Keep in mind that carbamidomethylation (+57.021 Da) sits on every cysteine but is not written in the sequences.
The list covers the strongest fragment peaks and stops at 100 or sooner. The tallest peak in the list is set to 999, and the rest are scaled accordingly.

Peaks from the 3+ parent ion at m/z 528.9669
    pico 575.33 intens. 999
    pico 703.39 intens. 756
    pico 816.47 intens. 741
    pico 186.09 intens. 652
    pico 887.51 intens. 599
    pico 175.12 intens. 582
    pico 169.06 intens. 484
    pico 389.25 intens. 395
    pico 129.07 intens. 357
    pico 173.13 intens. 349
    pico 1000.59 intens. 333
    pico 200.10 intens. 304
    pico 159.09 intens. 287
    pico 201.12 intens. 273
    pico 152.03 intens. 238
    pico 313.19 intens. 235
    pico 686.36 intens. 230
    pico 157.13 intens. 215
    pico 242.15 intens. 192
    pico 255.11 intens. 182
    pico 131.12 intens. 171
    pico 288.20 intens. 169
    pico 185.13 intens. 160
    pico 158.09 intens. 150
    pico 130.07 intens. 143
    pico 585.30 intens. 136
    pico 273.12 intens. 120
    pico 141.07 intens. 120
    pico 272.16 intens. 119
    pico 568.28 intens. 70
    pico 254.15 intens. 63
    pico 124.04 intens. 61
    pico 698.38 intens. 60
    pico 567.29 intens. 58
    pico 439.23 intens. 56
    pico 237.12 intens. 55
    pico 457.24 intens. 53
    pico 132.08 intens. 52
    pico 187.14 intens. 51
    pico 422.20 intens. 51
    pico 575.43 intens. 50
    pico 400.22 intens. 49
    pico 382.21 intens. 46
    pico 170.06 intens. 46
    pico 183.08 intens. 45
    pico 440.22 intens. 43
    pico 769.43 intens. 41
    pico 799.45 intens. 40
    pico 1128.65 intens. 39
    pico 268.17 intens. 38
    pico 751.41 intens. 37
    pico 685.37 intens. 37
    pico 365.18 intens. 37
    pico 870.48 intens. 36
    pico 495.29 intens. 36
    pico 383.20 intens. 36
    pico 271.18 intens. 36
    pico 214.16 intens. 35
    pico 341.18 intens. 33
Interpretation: GQSLAQLALQWTLR
Confidence: very high, 99%
Alternatives: none
Monoisotopic mass: 1583.8784 Da | Intensity explained: 84% | Bond coverage: 11 of 13 | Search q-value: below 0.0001 | Measured neutral mass: 1583.879 Da | Residues the ladder does not order: G1-Q2, L4-A5
Ions assigned: 575.33 -> y4 | 703.39 -> y5 | 816.47 -> y6 | 186.09 -> b2 | 887.51 -> y7 | 175.12 -> y1 | 169.06 -> b2-NH3 | 389.25 -> y3 | 173.13 -> internal SL-CO | 1000.59 -> y8 | 200.10 -> internal AQ | 159.09 -> immonium W | 201.12 -> internal SL | 313.19 -> internal LAQ | 686.36 -> y5-NH3 | 157.13 -> internal LA-CO | 242.15 -> internal QL | 255.11 -> b3-H2O | 288.20 -> y2 | 185.13 -> internal LA | 158.09 -> a2 | 585.30 -> b6 | 273.12 -> b3 | 272.16 -> internal SLA | 568.28 -> b6-NH3 | 254.15 -> internal SLA-H2O | 698.38 -> b7 | 567.29 -> b6-H2O | 439.23 -> b5-H2O | 457.24 -> b5 | 400.22 -> internal QSLA | 799.45 -> y6-NH3 | 1128.65 -> y9 | 751.41 -> b8-H2O | 685.37 -> y5-H2O | 870.48 -> y7-NH3 | 271.18 -> y2-NH3 | 214.16 -> internal QL-CO

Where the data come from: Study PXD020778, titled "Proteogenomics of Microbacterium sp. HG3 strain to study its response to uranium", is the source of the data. The sample was taken from Microbacterium sp. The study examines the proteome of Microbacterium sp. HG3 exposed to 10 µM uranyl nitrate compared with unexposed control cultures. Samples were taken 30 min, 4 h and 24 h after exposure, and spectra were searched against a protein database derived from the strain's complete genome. The sample: strain: HG3. The proteins were cleaved with trypsin. Measurements were performed with Q Exactive HF as the instrument.